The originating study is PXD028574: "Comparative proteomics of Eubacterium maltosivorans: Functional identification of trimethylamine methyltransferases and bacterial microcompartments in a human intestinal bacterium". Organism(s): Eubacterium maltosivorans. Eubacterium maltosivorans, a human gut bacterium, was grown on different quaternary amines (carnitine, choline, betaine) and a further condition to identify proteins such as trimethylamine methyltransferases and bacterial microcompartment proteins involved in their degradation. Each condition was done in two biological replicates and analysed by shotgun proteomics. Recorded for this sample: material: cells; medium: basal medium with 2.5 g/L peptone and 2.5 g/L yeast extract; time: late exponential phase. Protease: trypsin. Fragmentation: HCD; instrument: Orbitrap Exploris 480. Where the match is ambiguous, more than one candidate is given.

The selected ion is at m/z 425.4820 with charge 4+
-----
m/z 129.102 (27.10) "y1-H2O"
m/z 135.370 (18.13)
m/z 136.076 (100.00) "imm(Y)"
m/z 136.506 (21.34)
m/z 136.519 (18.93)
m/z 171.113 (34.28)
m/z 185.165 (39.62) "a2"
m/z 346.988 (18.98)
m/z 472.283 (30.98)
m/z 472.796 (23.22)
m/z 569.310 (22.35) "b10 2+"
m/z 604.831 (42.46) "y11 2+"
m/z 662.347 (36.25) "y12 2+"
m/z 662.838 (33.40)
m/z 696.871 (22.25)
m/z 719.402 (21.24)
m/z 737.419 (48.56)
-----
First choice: IVYDAFSKVNEKTGK, probability 60%
Neutral mass: 1697.899 Da